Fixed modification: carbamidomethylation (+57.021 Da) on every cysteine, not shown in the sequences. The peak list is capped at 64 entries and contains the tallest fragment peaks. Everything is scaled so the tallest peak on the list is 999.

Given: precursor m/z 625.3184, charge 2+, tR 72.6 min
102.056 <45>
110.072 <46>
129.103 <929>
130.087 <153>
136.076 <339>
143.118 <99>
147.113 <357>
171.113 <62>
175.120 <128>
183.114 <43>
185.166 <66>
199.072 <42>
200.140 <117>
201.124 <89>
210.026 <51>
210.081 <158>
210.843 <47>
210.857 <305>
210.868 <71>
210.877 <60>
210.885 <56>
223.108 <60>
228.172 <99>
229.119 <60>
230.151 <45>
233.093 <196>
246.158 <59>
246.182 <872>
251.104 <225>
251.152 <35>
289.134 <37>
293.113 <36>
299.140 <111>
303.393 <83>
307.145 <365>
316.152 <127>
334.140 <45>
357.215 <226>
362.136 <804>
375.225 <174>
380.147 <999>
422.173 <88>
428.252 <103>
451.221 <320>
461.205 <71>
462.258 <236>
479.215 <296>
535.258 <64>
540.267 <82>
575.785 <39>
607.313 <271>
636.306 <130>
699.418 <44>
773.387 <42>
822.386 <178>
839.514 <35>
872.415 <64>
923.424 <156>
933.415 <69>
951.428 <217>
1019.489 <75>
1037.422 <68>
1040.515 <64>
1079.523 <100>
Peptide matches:
* VAKEWTLDCK: near certain, 99%
Elemental formula: C55H88N14O17S; Precursor mass error: +4.0 ppm; Matched intensity: 29%; Cleavages seen: 9 of 9; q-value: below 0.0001; Protein: GEO07753p1 (Dmel\CG11151, Q9VY92); Residues: 40-49; Taxon: Drosophila melanogaster; Precursor neutral mass: 1248.622 Da
Peak annotations:
m/z 102.06: E immonium
m/z 129.10: y1-H2O
m/z 130.09: y1-NH3
m/z 143.12: a2
m/z 147.11: y1
m/z 171.11: b2
m/z 289.13: y2-H2O
m/z 307.15: y2
m/z 422.17: y3
m/z 428.25: b4
m/z 535.26: y4
m/z 540.27: y8²⁺
m/z 575.79: y9²⁺
m/z 636.31: y5
m/z 822.39: y6
m/z 933.42: y7-H2O
m/z 951.43: y7
m/z 1079.52: y8

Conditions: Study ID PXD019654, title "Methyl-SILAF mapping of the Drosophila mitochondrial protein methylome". Organism(s): Drosophila melanogaster. The digesting enzyme was trypsin. Fragmentation method: HCD.